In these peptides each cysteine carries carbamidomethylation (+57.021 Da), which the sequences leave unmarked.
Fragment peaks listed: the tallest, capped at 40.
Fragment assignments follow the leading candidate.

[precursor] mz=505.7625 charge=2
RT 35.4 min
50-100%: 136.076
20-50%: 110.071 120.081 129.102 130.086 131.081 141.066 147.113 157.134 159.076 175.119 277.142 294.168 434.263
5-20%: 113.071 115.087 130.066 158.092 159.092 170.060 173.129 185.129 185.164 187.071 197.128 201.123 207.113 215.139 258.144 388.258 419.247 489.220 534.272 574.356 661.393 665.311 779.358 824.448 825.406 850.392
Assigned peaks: 147.113 [y1], 388.258 [y3], 574.356 [y5], 661.393 [y6], 824.448 [y7], 187.071 [b2], 129.102 [y1-H2O], 130.086 [y1-NH3], 258.144 [y2-NH3], 159.076 [a2], 136.076 [Imm-Y]
Ranked matches:
1. ADYSSVLQK (confidence 0.99)
Modified residues: none | Formula: C44H71N11O16 | Precursor mass error: +2.4 ppm | Taxon: Oryctolagus cuniculus | Precursor neutral mass: 1009.510 Da | Order not fixed by the main ion series: A1-D2, S5-V6, L7-Q8
Likely co-fragmented peptide: ASANMDLMR [z=2] - 175.119 [y1], 419.247 [y3], 534.272 [y4], 665.311 [y5], 779.358 [y6], 850.392 [y7]

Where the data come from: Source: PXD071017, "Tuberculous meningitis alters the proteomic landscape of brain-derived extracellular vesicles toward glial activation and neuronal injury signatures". Sample: Oryctolagus cuniculus. For digestion, trypsin was used. The mass spectrometer was Orbitrap Exploris 240.